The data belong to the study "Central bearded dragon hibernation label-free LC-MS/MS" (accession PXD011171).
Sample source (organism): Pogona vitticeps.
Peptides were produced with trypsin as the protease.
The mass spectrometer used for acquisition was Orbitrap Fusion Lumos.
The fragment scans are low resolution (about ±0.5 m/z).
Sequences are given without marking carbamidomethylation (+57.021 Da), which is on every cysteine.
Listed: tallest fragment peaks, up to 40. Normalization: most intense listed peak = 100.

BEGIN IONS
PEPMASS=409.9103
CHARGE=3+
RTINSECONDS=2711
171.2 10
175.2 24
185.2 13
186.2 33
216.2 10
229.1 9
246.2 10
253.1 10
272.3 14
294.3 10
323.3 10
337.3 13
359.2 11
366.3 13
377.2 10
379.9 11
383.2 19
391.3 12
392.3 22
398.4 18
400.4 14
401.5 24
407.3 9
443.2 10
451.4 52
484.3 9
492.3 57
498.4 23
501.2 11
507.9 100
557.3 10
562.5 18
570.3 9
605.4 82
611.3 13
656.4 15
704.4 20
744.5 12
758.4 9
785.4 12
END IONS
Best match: NVLVESARLAR (confidence 99%)
Mods: none; Calculated mass: 1226.7095 Da; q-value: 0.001; Species: Pogona vitticeps; Precursor neutral mass: 1226.709 Da
Assignments:
y1	175.2
a2	186.2
y2-NH3	229.1
y2	246.2
y6²⁺	337.3
y3	359.2
y8²⁺	451.4
y9²⁺	507.9
y10²⁺	557.3